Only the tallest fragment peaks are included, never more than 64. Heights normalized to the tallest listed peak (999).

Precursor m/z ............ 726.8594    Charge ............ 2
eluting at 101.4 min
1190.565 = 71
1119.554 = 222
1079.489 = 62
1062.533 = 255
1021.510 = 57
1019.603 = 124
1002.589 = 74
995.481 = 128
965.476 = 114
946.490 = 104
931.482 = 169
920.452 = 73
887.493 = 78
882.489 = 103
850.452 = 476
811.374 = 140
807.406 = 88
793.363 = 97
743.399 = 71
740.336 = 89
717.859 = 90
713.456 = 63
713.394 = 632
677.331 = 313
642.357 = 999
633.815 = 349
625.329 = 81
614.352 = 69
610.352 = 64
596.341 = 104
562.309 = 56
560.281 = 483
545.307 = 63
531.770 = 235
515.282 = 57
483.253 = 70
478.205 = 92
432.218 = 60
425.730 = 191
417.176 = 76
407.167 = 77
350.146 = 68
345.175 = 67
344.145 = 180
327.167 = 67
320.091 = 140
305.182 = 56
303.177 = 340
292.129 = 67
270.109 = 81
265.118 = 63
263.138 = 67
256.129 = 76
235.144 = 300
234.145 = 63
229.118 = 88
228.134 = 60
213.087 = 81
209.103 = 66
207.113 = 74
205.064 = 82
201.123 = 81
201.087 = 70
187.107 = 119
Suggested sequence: VSFGPDHAPLEQR
Confidence: 90%
Lower-ranked matches: none
Modifications: none
Calculated mass: 1451.7157 Da
Precursor error: -7.9 ppm
Share of listed intensity explained: 65%
Bond coverage: 11 of 12
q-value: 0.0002
Protein: site-specific DNA-methyltransferase (adenine-specific) (CT1729, Q8KBQ5)
Residues: 913-925
Observed mass: 1451.704 Da
Matched peaks: b2 (187.107), int(HA) (209.103), int(PD) (213.087), int(GPD) (270.109), int(SFG) (292.129), y2 (303.177), int(PDH) (350.146), int(GPDH) (407.167), int(FGPD) (417.176), y7(2+) (425.730), y3 (432.218), y9(2+) (531.770), y4 (545.307), y10(2+) (560.281), y5-NH3 (625.329), y11(2+) (633.815), y5 (642.357), y12(2+) (677.331), y6 (713.394), precursor-H2O(2+) (717.859), b7 (740.336), b8-H2O (793.363), b8 (811.374), y7 (850.452), y8 (965.476), b10 (1021.510), y9 (1062.533), y10 (1119.554)

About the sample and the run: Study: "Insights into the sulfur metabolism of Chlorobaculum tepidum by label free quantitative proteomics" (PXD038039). Sample from Chlorobaculum tepidum TLS. Conditions of this sample: material: whole cell lysate; time: 40 hours post incubation. The protease here was trypsin. The technique used to fragment the peptides was HCD.